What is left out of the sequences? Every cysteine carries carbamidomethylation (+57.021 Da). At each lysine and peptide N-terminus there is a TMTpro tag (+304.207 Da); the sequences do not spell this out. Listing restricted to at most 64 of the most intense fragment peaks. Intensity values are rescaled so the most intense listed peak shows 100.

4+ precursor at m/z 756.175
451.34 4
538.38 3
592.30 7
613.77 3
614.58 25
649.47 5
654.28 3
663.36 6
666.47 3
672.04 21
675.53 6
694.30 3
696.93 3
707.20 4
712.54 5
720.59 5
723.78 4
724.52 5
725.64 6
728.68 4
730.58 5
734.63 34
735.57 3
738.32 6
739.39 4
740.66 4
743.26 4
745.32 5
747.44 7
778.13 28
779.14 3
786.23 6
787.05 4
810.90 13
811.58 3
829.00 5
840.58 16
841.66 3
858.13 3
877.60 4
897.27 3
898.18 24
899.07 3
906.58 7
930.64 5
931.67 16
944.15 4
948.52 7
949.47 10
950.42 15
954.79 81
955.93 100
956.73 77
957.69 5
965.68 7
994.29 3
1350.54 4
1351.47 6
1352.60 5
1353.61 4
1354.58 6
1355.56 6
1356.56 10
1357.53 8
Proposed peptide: SAEGPSTTKPDDKEQSK, near certain
Chemical formula: C105[13C]28H221N25[15N]8O44 | Intensity explained: 26% | Backbone bonds with an ion: 8 of 16 | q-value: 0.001 | Source protein: Microtubule-associated protein 6 (MAP6, Q96JE9) | Position in protein: 412-428 | Observed mass: 3020.671 Da | Order not fixed by the main ion series: S1-E3, G4-T8, P10-D11, K13-E14
Ions assigned: b9²⁺ 734.63 | y8²⁺ 778.13 | y5²⁺ 614.58 | b12²⁺ 898.18 | y6²⁺ 672.04 | b11²⁺ 840.58 | y14³⁺ 810.90 | b3 592.30 | y1 451.34 | y3 666.47 | y9²⁺ 994.29 | y2 538.38

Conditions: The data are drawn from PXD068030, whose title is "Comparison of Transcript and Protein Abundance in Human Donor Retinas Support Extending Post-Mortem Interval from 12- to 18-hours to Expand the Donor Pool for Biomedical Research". Source organism: Homo sapiens. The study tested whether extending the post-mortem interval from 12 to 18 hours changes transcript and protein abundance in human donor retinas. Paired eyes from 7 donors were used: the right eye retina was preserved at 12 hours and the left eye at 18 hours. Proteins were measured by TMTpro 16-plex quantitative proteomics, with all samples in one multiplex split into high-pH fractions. enzyme=trypsin. Spectra from Orbitrap Eclipse, fragmentation method CID. Fragments were measured at unit resolution, so match them within 0.5 m/z.